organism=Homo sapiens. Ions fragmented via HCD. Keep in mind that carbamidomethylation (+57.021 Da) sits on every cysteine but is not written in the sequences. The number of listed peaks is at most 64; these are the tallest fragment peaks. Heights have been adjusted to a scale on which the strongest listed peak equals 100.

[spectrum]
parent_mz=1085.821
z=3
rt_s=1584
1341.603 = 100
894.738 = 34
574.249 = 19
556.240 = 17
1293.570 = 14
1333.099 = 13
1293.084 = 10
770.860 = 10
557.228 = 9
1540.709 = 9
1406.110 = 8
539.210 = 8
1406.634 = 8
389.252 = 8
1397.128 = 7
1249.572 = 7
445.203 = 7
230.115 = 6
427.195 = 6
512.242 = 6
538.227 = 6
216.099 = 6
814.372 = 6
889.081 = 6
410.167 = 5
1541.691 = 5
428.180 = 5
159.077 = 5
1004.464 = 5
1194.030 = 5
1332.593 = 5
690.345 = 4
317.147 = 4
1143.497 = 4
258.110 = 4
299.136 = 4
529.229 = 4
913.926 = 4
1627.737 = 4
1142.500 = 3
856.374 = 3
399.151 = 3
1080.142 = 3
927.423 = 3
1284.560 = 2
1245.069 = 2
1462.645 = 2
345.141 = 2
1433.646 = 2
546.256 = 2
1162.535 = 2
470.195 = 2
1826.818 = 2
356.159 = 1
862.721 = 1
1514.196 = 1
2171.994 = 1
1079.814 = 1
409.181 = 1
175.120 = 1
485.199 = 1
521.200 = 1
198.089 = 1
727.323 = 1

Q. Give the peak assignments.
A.
y1+ +R	175.120
y3+ +TL	389.252
y6+ +GED	690.345
y9+ +GQE	1004.464
y11+ +SA	1162.535
y12+ +S	1249.572
y15+ +PGH	1540.709
y15++	770.860
y16+ +S	1627.737
y16++	814.372
y18+ +AQ	1826.818
y18++	913.926
y22++	1143.497
y23++ +T	1194.030
y25++ +PT	1293.084
y26++ +P	1341.603
y27++ +E	1406.110
b2+ +TG	159.077
b3+ +A	230.115
b4+ +S	317.147
b5+ +Q	445.203
b6+ +E	574.249
y25-NH3++	1284.560
y26-H2O++	1332.593
y26-NH3++	1333.099
y27-H2O++	1397.128
b4-H2O+	299.136
b5-H2O+	427.195
b5-NH3+	428.180
b6-H2O+	556.240
b6-NH3+	557.228
a6+	546.256
precursor-H2O+++	1079.814
precursor-NH3+++	1080.142
internal-SQ-H2O	198.089
internal-SQ	216.099
internal-QE	258.110
internal-SQE	345.141

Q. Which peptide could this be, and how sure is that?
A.
1. TGASQEPPTTDSQEAQSPGHSSAGQEGEDTLR, 0.99

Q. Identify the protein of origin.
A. Torsin-1A-interacting protein 2 (TOR1AIP2, Q8NFQ8), residues 147 to 178.

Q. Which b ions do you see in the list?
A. b2, b3, b4, b5 and b6.

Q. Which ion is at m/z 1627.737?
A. Peak at m/z 1627.737, assigned y16+: the last 16 residues (SPGHSSAGQEGEDTLR), charge 1+.